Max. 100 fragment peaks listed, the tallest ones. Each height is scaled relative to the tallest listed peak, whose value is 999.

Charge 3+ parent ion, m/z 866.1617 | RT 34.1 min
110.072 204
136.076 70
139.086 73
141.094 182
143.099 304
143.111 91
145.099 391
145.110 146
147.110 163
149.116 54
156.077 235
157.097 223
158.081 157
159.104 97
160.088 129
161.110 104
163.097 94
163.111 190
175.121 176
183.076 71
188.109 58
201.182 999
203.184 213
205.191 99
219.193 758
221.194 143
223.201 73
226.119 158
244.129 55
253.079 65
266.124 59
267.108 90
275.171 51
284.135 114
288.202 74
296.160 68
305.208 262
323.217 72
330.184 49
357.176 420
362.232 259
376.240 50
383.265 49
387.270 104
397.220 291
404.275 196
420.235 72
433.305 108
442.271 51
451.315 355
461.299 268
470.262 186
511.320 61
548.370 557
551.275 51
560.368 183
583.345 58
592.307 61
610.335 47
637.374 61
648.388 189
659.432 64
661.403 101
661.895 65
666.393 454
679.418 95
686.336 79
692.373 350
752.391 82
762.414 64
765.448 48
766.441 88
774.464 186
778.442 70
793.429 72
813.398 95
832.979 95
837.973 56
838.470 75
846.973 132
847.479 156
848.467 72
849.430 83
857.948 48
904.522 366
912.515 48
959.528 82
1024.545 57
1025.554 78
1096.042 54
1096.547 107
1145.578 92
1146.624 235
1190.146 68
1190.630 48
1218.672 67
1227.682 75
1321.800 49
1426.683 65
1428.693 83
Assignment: (itraq8)-GVVVDK(itraq8)DFSHPQMPK(itraq8), very strong
Formula: C96[13C]21H190N29[15N]3O31S
Calculated mass: 2595.4611 Da
Backbone bonds with an ion: 11 of 14
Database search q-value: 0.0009
Measured neutral mass: 2595.463 Da
Residues the ladder does not order: K6-D7, F8-S9, P11-Q12
Ions assigned:
immonium H: 110.072
intact tag: 305.208
b1: 362.232
a2: 433.305
y1: 451.315
b2: 461.299
y2: 548.370
b3: 560.368
b4: 659.432
b7 2+: 661.403
y3: 679.418
b5: 774.464
b9 2+: 778.442
b10-H2O 2+: 837.973
b10-NH3 2+: 838.470
b10 2+: 846.973
b10 2+ M+1: 847.479
y5: 904.522
b12 2+: 959.528
y6-NH3: 1024.545
b7: 1321.800

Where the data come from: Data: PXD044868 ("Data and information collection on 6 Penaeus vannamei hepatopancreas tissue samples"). Species: Penaeus vannamei. Digestion protease: trypsin. MS instrument: Q Exactive HF.